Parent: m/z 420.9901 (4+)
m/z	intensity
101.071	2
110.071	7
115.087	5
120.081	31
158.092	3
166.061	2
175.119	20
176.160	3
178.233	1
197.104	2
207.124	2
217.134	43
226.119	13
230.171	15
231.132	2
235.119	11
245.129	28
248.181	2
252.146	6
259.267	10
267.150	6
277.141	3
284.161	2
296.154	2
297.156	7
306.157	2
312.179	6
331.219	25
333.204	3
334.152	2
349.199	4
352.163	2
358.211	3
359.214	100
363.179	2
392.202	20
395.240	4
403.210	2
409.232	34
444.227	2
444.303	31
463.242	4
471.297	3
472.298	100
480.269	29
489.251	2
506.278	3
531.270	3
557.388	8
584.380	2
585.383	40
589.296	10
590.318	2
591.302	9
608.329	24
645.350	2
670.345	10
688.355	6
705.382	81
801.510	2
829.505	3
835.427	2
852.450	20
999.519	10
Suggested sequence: (+229.16)-ELLPFFPQAPHR - 0.99
PTMs: a TMT 6/10/11-plex tag on the N-terminus
Molecular formula: C78[13C]4H122N19[15N]O18
Calculated mass: 1679.9351 Da
Intensity explained: 89%
Source protein: Spore coat protein F (cotF, P23261)
Location: 58-69
Species: Bacillus subtilis
Neutral mass: 1679.931 Da
Order taken from the database: none
What each peak is:
101.071	2	immonium Q
110.071	7	immonium H
115.087	5	n/a
120.081	31	immonium F
158.092	3	y1-NH3
166.061	2	n/a
175.119	20	y1
176.160	3	n/a
178.233	1	n/a
197.104	2	n/a
207.124	2	PH-CO internal
217.134	43	PF-CO internal
226.119	13	PQ internal
230.171	15	intact tag
231.132	2	n/a
235.119	11	PH internal
245.129	28	PF internal
248.181	2	n/a
252.146	6	n/a
259.267	10	n/a
267.150	6	n/a
277.141	3	n/a
284.161	2	n/a
296.154	2	y5-NH3(2+)
297.156	7	PQA internal
306.157	2	APH internal
312.179	6	y2
331.219	25	a1
333.204	3	n/a
334.152	2	n/a
349.199	4	n/a
352.163	2	n/a
358.211	3	LPF internal
359.214	100	b1
363.179	2	n/a
392.202	20	y3-NH3
395.240	4	n/a
403.210	2	n/a
409.232	34	y3
444.227	2	FPQA internal
444.303	31	a2
463.242	4	y4-NH3
471.297	3	LLPF internal
472.298	100	b2
480.269	29	y4
489.251	2	PFFP internal
506.278	3	n/a
531.270	3	PQAPH internal
557.388	8	a3
584.380	2	n/a
585.383	40	b3
589.296	10	n/a
590.318	2	n/a
591.302	9	y5-NH3
608.329	24	y5
645.350	2	n/a
670.345	10	n/a
688.355	6	y6-NH3
705.382	81	y6
801.510	2	a5
829.505	3	b5
835.427	2	y7-NH3
852.450	20	y7
999.519	10	y8

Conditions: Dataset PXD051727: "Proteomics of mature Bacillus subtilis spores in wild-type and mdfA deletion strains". Derived from Bacillus subtilis PY79. Sample details: strain: PY79; material: mature spores; extract: high pH reversed-phase peptide fraction; fraction: 7. Digested with trypsin. Instrument: Orbitrap Fusion.